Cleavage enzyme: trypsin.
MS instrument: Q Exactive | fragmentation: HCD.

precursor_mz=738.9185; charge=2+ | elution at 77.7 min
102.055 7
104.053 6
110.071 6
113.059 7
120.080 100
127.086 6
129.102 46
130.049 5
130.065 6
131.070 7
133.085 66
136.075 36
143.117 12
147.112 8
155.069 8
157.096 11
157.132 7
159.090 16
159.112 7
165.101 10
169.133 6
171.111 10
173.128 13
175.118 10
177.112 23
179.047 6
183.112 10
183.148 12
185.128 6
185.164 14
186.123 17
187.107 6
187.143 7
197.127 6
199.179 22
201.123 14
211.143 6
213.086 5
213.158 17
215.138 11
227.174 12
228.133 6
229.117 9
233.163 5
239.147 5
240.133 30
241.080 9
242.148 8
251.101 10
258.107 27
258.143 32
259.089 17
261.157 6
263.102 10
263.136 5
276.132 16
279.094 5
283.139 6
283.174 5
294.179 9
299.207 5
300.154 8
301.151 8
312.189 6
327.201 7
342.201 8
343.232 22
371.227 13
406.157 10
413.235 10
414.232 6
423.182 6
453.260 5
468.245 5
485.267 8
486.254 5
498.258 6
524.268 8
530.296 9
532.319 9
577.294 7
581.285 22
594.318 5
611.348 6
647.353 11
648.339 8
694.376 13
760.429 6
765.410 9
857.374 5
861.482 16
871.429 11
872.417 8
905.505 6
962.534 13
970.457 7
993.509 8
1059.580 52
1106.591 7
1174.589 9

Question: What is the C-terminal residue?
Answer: V, valine.

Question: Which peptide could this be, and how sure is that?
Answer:
  LSGLLDLALGKDYV (0.99)

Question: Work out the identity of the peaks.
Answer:
m/z 524.268: y4+
m/z 581.285: y5+
m/z 694.376: y6+
m/z 765.410: y7+
m/z 993.509: y9+
m/z 1106.591: y10+
m/z 201.123: b2+
m/z 258.143: b3+
m/z 371.227: b4+
m/z 263.136: y2-H2O+
m/z 861.482: y8-NH3+
m/z 183.112: b2-H2O+
m/z 240.133: b3-H2O+
m/z 532.319: b11-H2O++
m/z 173.128: a2+
m/z 343.232: a4+
m/z 136.075: immonium Y

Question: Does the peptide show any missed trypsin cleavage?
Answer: 1: after K11.